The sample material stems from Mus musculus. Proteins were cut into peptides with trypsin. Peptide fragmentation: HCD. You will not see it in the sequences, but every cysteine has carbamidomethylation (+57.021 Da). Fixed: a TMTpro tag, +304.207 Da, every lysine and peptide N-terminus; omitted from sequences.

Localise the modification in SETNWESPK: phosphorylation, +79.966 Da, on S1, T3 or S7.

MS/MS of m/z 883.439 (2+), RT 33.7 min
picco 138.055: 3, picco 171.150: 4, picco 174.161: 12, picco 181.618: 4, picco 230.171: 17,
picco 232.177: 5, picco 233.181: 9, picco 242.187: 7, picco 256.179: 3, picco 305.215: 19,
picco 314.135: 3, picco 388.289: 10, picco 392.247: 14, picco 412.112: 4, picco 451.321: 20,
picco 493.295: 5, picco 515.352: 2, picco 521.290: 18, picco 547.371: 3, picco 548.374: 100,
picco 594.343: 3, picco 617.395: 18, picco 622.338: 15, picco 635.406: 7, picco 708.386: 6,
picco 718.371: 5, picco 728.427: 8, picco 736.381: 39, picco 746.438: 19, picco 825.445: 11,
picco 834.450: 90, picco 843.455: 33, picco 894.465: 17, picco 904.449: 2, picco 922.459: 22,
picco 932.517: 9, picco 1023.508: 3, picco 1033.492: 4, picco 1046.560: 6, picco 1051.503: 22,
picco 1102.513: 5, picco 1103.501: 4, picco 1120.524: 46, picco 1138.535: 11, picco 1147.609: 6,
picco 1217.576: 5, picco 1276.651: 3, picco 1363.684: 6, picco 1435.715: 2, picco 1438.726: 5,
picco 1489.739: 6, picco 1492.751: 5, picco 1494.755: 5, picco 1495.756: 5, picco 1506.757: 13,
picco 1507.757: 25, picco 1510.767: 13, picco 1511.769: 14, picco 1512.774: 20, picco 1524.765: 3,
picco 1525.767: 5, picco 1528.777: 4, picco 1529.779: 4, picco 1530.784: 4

The peptide is SETNWES[Phospho]PK, with the modification on S7. It is S7, and not T3, that fits b4 at 736.381, b5 at 922.459 and b6 at 1051.503. Localization to S7 is in line with b4 at 736.381, b5 at 922.459 and b6 at 1051.503; localization to S1 is not.

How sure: high, 99%
Explained peaks:
* 305.215 = tag ion
* 392.247 = b1
* 451.321 = y1
* 493.295 = a2
* 521.290 = b2
* 548.374 = y2
* 594.343 = a3
* 617.395 = y3-H3PO4
* 622.338 = b3
* 708.386 = a4
* 718.371 = b4-H2O
* 736.381 = b4
* 746.438 = y4-H3PO4
* 834.450 = precursor-H3PO4++
* 894.465 = a5
* 904.449 = b5-H2O
* 922.459 = b5
* 932.517 = y5-H3PO4
* 1023.508 = a6
* 1033.492 = b6-H2O
* 1046.560 = y6-H3PO4
* 1051.503 = b6
* 1120.524 = b7-H3PO4
* 1147.609 = y7-H3PO4
* 1217.576 = b8-H3PO4
* 1276.651 = y8-H3PO4